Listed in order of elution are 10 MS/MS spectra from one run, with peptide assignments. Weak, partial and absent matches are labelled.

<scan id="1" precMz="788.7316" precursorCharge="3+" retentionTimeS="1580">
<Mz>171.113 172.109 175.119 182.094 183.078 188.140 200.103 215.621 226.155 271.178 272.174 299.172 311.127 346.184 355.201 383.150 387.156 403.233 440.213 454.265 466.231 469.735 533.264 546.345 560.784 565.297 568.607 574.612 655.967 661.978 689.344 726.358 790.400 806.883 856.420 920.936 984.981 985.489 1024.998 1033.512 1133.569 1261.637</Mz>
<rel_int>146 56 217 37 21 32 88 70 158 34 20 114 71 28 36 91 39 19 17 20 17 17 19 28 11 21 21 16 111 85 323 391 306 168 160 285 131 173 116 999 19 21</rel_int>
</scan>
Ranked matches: {"VAQPKEVYQQQQYGSGGR[+14.0157]GNR": "35%"}
Neutral mass: 2363.173 Da
Peak labels: y1 (175.119), y3 (346.184), y10^2 (533.264), y14^2 (806.883), y15^2 (856.420), y16^2 (920.936), y17^2 (984.981), y18^2 (1033.512), y18^3 (689.344), b2 (171.113), b3 (299.172), y18-17^2 (1024.998), a3 (271.178), internal-AQ-28 (172.109), internal-AQ (200.103), internal-PK (226.155), internal-PKE (355.201), internal-PKEV (454.265), y17^2 iso1 (985.489)

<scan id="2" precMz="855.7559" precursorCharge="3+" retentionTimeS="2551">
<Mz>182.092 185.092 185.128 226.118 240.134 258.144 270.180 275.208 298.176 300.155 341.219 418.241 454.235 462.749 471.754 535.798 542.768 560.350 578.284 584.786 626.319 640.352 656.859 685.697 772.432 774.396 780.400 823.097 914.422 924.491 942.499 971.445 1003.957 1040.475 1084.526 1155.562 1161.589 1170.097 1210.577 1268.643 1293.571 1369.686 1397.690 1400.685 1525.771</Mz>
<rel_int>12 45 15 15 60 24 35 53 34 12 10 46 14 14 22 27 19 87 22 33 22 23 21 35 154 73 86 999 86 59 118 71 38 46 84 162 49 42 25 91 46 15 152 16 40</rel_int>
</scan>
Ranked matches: no confident match
Neutral mass: 2564.246 Da

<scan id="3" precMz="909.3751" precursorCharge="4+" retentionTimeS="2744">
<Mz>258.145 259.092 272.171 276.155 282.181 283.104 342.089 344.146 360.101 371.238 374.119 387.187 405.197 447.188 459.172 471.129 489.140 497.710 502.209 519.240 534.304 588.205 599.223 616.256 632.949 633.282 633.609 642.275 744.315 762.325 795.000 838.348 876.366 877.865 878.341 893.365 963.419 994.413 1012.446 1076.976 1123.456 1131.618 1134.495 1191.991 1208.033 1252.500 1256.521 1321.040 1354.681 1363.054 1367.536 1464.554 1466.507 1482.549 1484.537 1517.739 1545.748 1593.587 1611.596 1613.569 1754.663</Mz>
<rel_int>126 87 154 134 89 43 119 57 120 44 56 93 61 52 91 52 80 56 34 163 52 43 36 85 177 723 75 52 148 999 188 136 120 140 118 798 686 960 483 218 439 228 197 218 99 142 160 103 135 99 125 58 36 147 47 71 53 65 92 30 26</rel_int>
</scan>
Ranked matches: {"SGSS[+79.9663]PKWTHDKYQGDGIVEDDEETMENNEEK": "50%", "SGSSPKWTHDKY[+79.9663]QGDGIVEDDEETMENNEEK": "15%", "SGS[+79.9663]SPKWTHDKYQGDGIVEDDEETMENNEEK": "10%"}
Positional isomers that this scan does not fully resolve.
Neutral mass: 3633.471 Da
Peak labels (best match): y2 (276.155), y3 (405.197), y4 (519.240), y5 (633.282), y6 (762.325), y7 (893.365), y7^2 (447.188), y8 (994.413), y8^2 (497.710), y9 (1123.456), y10 (1252.500), y11 (1367.536), y12 (1482.549), y13 (1611.596), b15^2 (877.865), b17^3 (642.275), b18^2 (1012.446), b19^2 (1076.976), b21^2 (1191.991), b21^3 (795.000), b22^2 (1256.521), b23^2 (1321.040), y2-18 (258.145), y3-18 (387.187), y4-17 (502.209), y5-17 (616.256), y6-18 (744.315), y12-18 (1464.554), y13-18 (1593.587), b24-17^2 (1363.054), internal-EE (259.092), internal-VED (344.146), internal-EDD (360.101), internal-DEE (374.119), internal-VEDD (459.172)

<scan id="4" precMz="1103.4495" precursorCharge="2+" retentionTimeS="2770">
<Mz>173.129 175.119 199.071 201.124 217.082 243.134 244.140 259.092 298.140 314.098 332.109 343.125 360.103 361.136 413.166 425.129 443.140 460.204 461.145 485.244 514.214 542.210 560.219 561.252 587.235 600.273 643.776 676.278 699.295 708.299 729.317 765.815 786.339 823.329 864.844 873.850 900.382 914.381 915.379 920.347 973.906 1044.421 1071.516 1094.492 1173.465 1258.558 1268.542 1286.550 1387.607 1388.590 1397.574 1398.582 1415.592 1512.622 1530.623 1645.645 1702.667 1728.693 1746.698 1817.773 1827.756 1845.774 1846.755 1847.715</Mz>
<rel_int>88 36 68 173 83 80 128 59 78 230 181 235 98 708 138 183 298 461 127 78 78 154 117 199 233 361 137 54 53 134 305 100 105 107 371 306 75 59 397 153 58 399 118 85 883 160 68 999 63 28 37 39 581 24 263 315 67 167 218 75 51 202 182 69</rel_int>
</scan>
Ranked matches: {"RSGPSDEGEEEIEDDTVTN[-17.0265]GS": "70%"}
Neutral mass: 2204.884 Da
Peak labels: y4 (361.136), y5 (460.204), y6 (561.252), y7 (676.278), y9 (920.347), b2 (244.140), b5 (485.244), b6 (600.273), b7 (729.317), b8 (786.339), b9 (915.379), b10 (1044.421), b11 (1173.465), b11^2 (587.235), b12 (1286.550), b12^2 (643.776), b13 (1415.592), b13^2 (708.299), b14 (1530.623), b14^2 (765.815), b15 (1645.645), b15^2 (823.329), b16 (1746.698), b16^2 (873.850), b17 (1845.774), b18^2 (973.906), y4-18 (343.125), b12-18 (1268.542), b13-18 (1397.574), b13-18^2 (699.295), b16-18 (1728.693), b16-18^2 (864.844), b17-18 (1827.756), b17-18^2 (914.381), a12 (1258.558), a17 (1817.773), internal-TV-28 (173.129), internal-TN[-17.0265] (199.071), internal-TV (201.124), internal-DT (217.082), internal-EI (243.134), internal-EE (259.092), internal-VTN[-17.0265] (298.140), internal-SDE-18 (314.098), internal-SDE (332.109), internal-EDD (360.103), b13-18 iso1 (1398.582)

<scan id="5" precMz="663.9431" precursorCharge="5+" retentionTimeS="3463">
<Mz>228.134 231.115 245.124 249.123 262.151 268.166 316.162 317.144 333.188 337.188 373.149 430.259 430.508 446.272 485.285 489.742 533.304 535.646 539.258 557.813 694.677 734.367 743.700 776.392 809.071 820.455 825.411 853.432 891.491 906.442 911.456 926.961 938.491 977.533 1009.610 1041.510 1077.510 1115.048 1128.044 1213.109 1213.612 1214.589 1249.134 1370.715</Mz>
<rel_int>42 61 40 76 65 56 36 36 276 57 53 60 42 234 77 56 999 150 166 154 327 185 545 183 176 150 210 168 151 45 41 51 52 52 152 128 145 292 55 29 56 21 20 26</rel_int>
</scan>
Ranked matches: unknown
Neutral mass: 3314.679 Da

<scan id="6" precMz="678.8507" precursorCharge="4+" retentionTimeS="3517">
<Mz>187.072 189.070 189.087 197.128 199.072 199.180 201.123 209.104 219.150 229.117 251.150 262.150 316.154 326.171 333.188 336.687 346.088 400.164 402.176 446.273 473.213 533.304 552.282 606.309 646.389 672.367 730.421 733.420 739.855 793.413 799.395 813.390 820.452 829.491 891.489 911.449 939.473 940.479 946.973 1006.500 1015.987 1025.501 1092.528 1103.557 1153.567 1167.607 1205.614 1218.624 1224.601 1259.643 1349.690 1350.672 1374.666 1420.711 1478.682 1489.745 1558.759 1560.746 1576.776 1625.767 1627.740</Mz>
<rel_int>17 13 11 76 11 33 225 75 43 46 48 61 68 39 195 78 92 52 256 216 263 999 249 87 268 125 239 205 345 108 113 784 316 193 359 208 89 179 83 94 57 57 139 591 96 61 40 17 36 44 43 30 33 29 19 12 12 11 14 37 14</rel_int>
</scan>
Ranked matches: {"TYHAPAQQ[+0.9840]LTHTQFPVASSISLASR": "35%", "TYHAPAQ[+0.9840]QLTHTQFPVASSISLASR": "30%", "TYHAPAQQLTHTQ[+0.9840]FPVASSISLASR": "30%"}
Positional isomers that this scan does not fully resolve.
Protein: Msx2-interacting protein (Spen, Q62504) | Neutral mass: 2711.374 Da
Peak labels (best match): y2 (262.150), y3 (333.188), y4 (446.273), y5 (533.304), y6 (646.389), y7 (733.420), y8 (820.452), y9 (891.489), b3 (402.176), b4 (473.213), b13^2 (739.855), b14 (1625.767), b14^2 (813.390), b16^2 (911.449), b17^2 (946.973), internal-PV (197.128), internal-SI (201.123), internal-HA (209.104)

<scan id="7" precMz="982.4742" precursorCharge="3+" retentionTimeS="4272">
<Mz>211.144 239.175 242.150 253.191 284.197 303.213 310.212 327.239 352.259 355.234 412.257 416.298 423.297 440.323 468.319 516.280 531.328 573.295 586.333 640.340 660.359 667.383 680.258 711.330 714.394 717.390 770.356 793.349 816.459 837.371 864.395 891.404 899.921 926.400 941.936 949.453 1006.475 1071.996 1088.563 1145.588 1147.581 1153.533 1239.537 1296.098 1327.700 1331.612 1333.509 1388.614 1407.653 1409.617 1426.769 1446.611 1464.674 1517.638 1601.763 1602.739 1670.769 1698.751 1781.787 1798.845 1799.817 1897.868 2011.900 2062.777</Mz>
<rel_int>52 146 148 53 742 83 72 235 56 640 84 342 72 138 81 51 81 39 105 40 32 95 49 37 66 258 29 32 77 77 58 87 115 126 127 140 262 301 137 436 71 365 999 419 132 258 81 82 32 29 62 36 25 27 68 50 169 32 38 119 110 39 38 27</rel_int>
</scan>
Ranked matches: no peptide assigned
Neutral mass: 2944.401 Da

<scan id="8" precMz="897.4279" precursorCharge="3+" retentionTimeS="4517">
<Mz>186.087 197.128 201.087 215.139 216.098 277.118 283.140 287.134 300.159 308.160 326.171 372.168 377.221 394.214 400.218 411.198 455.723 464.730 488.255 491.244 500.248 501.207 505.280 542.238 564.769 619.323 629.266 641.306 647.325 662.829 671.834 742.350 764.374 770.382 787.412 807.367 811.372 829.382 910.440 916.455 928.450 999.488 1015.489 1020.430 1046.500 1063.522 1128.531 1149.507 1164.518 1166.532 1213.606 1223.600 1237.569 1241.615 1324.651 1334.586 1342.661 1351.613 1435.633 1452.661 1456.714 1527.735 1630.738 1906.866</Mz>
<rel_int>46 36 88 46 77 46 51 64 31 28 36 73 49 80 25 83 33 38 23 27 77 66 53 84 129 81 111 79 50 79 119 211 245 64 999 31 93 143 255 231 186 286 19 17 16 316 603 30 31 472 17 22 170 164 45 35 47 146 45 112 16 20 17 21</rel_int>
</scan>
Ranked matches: no reliable match
Neutral mass: 2689.262 Da

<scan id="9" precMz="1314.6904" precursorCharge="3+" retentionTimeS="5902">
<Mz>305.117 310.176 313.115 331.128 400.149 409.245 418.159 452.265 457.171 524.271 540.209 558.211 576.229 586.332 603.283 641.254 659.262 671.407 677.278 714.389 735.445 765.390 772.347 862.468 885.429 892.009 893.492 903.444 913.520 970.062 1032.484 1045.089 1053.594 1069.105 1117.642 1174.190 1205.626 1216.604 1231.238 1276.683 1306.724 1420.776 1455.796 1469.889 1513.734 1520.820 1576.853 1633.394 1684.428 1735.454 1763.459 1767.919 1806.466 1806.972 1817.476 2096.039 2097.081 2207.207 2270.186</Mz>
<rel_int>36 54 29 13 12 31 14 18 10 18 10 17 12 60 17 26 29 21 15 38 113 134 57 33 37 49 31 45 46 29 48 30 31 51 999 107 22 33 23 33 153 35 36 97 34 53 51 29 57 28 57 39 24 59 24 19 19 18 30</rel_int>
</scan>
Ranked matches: {"DGSASGTTLLEALDC[+47.9847]ILPPTRPTDKPLRLPLQDVYK": "85%"}
Matched intensity: 67% | Protein: Elongation factor 1-alpha 1 (Eef1a1, P10126) | Neutral mass: 3941.049 Da
Peak labels: y2 (310.176), y3 (409.245), y4 (524.271), y7 (862.468), y11^2 (671.407), y12 (1469.889), y12^2 (735.445), y15^2 (892.009), y16^2 (970.062), y18^2 (1069.105), y19^2 (1117.642), y20^2 (1174.190), y25^2 (1455.796), y27^2 (1576.853), y28^2 (1633.394), y32^2 (1806.466), b4 (331.128), b5 (418.159), b7 (576.229), b8 (677.278), b10 (903.444), b11 (1032.484), b13 (1216.604), b4-18 (313.115), b5-18 (400.149), b6-18 (457.171), b7-18 (558.211), b8-18 (659.262), b9-18 (772.347), b10-18 (885.429), internal-PPTR (452.265), y32^2 iso1 (1806.972)

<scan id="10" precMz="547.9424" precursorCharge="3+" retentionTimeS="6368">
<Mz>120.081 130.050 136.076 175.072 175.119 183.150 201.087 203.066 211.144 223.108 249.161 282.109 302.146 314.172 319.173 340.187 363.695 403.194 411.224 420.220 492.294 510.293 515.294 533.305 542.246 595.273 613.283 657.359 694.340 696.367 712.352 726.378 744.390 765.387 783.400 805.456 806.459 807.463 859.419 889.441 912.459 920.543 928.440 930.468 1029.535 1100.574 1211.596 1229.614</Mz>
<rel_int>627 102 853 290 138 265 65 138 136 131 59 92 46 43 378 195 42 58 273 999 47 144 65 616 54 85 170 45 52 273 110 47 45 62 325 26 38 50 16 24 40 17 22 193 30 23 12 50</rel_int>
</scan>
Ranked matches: {"DSPVE[+14.0157]AVFSYLTGSR": "70%"}
Neutral mass: 1640.805 Da
Peak labels: y1 (175.119), y3 (319.173), y4 (420.220), y5 (533.305), y6 (696.367), y7 (783.400), y8 (930.468), y9 (1029.535), y10 (1100.574), b2 (203.066), b5 (542.246), b6 (613.283), b7 (712.352), b8 (859.419), y3-17 (302.146), y4-17 (403.194), y5-18 (515.294), y7-18 (765.387), y8-18 (912.459), b3-18 (282.109), b6-18 (595.273), b7-18 (694.340), b9-18 (928.440), a2 (175.072), internal-VE[+14.0157]A (314.172), internal-PVE[+14.0157] (340.187), internal-PVE[+14.0157]A (411.224), internal-PVE[+14.0157]AV (510.293), internal-PVE[+14.0157]AVF (657.359), imm. F (120.081), imm. Y (136.076)

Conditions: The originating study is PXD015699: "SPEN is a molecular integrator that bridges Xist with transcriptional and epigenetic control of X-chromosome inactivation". The material is from Mus musculus. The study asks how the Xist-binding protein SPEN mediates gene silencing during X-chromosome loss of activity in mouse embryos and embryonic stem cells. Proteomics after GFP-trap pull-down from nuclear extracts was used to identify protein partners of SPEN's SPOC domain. For digestion, trypsin was used. Instrument used: Q Exactive HF-X. Fragmentation used: HCD.